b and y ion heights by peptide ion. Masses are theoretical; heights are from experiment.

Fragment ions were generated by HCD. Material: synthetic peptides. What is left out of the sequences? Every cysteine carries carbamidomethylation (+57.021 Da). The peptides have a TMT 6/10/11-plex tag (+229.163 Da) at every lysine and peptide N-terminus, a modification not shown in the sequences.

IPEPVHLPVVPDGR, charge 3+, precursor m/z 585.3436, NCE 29
* mz=175.12 h=1 annotation=y1
* mz=232.14 h=16 annotation=y2
* mz=343.25 h=5 annotation=b1
* mz=347.17 h=1 annotation=y3
* mz=370.21 h=7 annotation=y7²⁺
* mz=426.75 h=2 annotation=y8²⁺
* mz=444.22 h=7 annotation=y4
* mz=451.77 h=100 annotation=b6²⁺
* mz=495.28 h=6 annotation=y9²⁺
* mz=508.31 h=35 annotation=b7²⁺
* mz=543.29 h=2 annotation=y5
* mz=556.84 h=1 annotation=b8²⁺
* mz=569.35 h=9 annotation=b3
* mz=593.34 h=2 annotation=y11²⁺
* mz=606.37 h=4 annotation=b9²⁺
* mz=642.36 h=3 annotation=y6
* mz=655.91 h=3 annotation=b10²⁺
* mz=706.39 h=1 annotation=y13²⁺
* mz=739.41 h=88 annotation=y7
* mz=761.95 h=5 annotation=b12²⁺
* mz=765.47 h=37 annotation=b5
* mz=852.49 h=11 annotation=y8
* mz=902.53 h=5 annotation=b6
* mz=989.55 h=2 annotation=y9
* mz=1015.61 h=4 annotation=b7

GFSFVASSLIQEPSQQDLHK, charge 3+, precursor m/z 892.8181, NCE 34
* mz=257.17 h=8 annotation=y2²⁺
* mz=287.19 h=3 annotation=b1
* mz=313.71 h=6 annotation=y3²⁺
* mz=376.28 h=46 annotation=y1
* mz=434.26 h=4 annotation=b2
* mz=435.26 h=6 annotation=y5²⁺
* mz=499.29 h=3 annotation=y6²⁺
* mz=513.33 h=54 annotation=y2
* mz=521.29 h=5 annotation=b3
* mz=542.80 h=9 annotation=y7²⁺
* mz=591.33 h=100 annotation=y8²⁺
* mz=626.42 h=35 annotation=y3
* mz=655.85 h=6 annotation=y9²⁺
* mz=668.36 h=34 annotation=b4
* mz=719.88 h=5 annotation=y10²⁺
* mz=741.45 h=24 annotation=y4
* mz=767.43 h=45 annotation=b5
* mz=776.42 h=8 annotation=y11²⁺
* mz=838.47 h=32 annotation=b6
* mz=869.50 h=19 annotation=y5
* mz=925.50 h=18 annotation=b7
* mz=997.56 h=6 annotation=y6
* mz=1012.53 h=43 annotation=b8
* mz=1084.59 h=13 annotation=y7
* mz=1125.61 h=42 annotation=b9
* mz=1181.65 h=93 annotation=y8
* mz=1238.70 h=30 annotation=b10
* mz=1310.69 h=16 annotation=y9
* mz=1366.76 h=13 annotation=b11
* mz=1438.75 h=10 annotation=y10
* mz=1495.80 h=21 annotation=b12
* mz=1551.83 h=4 annotation=y11

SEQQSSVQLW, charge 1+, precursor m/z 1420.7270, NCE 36
* mz=205.10 h=4 annotation=y1
* mz=317.20 h=22 annotation=b1
* mz=446.24 h=54 annotation=y3
* mz=574.30 h=67 annotation=b3
* mz=702.36 h=68 annotation=b4
* mz=789.39 h=65 annotation=b5
* mz=876.43 h=100 annotation=b6
* mz=975.49 h=43 annotation=b7
* mz=1103.55 h=54 annotation=b8
* mz=1216.64 h=4 annotation=b9

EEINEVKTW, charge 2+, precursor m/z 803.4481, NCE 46
* mz=205.10 h=3 annotation=y1
* mz=306.14 h=2 annotation=y2
* mz=359.21 h=58 annotation=b1
* mz=488.26 h=100 annotation=b2
* mz=601.34 h=28 annotation=b3
* mz=650.88 h=2 annotation=b7²⁺
* mz=663.40 h=15 annotation=y3
* mz=715.38 h=50 annotation=b4
* mz=762.47 h=6 annotation=y4
* mz=844.42 h=53 annotation=b5
* mz=891.51 h=2 annotation=y5
* mz=943.49 h=10 annotation=b6
* mz=1005.56 h=3 annotation=y6
* mz=1118.64 h=1 annotation=y7

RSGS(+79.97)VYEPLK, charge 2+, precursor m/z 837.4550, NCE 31
* mz=376.28 h=77 annotation=y1
* mz=386.27 h=30 annotation=b1
* mz=473.30 h=5 annotation=b2
* mz=489.36 h=5 annotation=y2
* mz=530.32 h=9 annotation=b3
* mz=586.41 h=100 annotation=y3
* mz=715.46 h=9 annotation=y4
* mz=878.52 h=11 annotation=y5
* mz=977.59 h=11 annotation=y6